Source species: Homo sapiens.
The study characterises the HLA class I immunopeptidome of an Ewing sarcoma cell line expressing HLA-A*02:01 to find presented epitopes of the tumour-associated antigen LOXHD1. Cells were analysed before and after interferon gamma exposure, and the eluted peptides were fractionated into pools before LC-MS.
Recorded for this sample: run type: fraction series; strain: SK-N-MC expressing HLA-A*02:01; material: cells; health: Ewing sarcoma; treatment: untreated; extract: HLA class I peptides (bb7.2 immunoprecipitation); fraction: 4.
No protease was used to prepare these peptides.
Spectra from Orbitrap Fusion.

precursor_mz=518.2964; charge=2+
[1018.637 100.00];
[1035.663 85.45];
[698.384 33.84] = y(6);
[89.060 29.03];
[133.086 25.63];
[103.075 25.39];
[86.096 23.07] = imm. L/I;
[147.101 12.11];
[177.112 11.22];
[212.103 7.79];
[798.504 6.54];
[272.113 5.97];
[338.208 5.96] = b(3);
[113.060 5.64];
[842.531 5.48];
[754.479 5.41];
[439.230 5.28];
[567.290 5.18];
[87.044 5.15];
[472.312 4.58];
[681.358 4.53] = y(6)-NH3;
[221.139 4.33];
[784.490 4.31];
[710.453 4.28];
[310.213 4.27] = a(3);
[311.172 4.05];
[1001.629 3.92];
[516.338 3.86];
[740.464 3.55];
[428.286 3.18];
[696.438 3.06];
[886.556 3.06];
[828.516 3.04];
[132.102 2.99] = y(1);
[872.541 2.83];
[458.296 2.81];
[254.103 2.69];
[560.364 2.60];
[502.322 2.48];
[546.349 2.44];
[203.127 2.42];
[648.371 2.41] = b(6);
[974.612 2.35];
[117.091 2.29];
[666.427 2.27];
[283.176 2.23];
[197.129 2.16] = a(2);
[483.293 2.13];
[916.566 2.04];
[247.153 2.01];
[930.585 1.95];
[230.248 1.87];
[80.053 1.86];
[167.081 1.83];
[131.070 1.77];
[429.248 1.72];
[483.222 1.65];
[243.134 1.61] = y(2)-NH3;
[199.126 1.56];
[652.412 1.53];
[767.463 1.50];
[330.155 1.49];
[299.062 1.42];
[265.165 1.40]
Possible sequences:
1) [-17.0265]-QLIPNVQQL, 0.90
Chemical formula: C47H78N12O14
Mass error: +2.1 ppm
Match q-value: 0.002
Precursor neutral mass: 1034.578 Da